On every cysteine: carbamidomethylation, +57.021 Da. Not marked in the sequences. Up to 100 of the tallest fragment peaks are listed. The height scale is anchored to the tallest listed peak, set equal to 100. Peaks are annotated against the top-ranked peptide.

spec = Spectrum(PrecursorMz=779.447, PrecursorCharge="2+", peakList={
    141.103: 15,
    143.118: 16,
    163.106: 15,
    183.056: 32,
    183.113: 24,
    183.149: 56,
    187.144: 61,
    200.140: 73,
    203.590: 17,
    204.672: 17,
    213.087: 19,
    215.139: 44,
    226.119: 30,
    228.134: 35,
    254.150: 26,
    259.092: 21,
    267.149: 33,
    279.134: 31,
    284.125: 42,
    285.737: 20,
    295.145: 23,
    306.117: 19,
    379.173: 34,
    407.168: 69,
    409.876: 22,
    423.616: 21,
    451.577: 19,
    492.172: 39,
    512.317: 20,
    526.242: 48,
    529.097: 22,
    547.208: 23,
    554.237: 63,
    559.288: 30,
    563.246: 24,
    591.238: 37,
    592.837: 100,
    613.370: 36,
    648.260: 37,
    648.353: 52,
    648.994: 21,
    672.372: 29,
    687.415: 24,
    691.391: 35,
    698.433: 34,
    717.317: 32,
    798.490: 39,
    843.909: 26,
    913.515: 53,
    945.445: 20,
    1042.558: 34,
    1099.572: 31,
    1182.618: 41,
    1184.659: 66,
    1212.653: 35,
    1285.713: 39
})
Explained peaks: b4 (512.317) | b5 (613.370) | b7 (798.490) | b8 (913.515) | b9 (1042.558) | b10 (1099.572) | b11 (1212.653) | b12-H2O++ (648.353) | a2 (215.139)
What it could be:
  IERLTGKDEGITIL, very high
PTMs: none
Calculated monoisotopic mass: 1556.8774 Da
Intensity explained: 18%
Bond coverage: 7 of 13
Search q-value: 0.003
Neutral mass: 1556.879 Da

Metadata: Organism(s): Caenorhabditis elegans. enzyme=chymotrypsin.